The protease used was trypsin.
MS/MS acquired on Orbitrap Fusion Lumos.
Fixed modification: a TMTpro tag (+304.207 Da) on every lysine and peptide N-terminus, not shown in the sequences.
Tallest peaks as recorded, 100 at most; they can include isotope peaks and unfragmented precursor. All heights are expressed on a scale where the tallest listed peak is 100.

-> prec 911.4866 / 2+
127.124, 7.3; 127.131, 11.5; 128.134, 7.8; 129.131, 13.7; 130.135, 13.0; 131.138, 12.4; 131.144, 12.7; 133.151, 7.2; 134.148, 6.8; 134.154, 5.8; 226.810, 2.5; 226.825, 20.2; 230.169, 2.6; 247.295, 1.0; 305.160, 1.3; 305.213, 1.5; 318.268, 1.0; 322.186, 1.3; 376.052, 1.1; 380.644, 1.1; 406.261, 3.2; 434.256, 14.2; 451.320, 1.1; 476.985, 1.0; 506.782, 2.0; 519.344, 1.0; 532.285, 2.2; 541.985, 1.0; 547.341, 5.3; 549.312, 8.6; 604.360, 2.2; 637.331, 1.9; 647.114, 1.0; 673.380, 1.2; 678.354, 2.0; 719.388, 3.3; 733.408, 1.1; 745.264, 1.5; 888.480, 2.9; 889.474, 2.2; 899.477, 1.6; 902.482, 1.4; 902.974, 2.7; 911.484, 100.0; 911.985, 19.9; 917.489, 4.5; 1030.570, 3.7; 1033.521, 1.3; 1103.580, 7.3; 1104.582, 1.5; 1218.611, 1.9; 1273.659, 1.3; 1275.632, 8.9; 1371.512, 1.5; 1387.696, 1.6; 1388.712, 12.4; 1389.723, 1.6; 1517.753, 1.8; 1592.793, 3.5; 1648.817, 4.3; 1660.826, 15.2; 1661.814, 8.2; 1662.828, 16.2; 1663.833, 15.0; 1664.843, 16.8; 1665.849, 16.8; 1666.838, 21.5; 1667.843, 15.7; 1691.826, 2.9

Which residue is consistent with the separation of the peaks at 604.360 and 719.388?
The interval measures 115.028 and matches serine (S) with formylation, residue mass 115.027.

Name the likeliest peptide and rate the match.
ELGS[Formyl]PTLNENLFR - 90%

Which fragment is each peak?
reporter ion (127.124) | reporter ion (127.131) | reporter ion (128.134) | reporter ion (129.131) | reporter ion (130.135) | reporter ion (131.138) | reporter ion (131.144) | reporter ion (133.151) | reporter ion (134.148) | reporter ion (134.154) | y2-NH3+ (305.160) | tag ion (305.213) | y2+ (322.186) | a1+ (406.261) | b1+ (434.256) | a2+ (519.344) | y4-NH3+ (532.285) | b2+ (547.341) | y4+ (549.312) | b3+ (604.360) | y5+ (678.354) | b4+ (719.388) | b6-H2O+ (899.477) | precursor-H2O++ (902.482) | precursor-NH3++ (902.974) | precursor++ (911.484) | precursor++ M+1 (911.985) | b6+ (917.489) | b7+ (1030.570) | y9+ (1103.580) | y9+ M+1 (1104.582) | y10+ (1218.611) | b9+ (1273.659) | y11+ (1275.632) | b10+ (1387.696) | y12+ (1388.712) | y12+ M+1 (1389.723)

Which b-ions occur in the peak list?
b1, b2, b3, b4, b6, b7, b9 and b10.

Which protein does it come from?
DNA-directed RNA polymerase subunit alpha (rpoA, Q6MJ36), residues 247 to 259.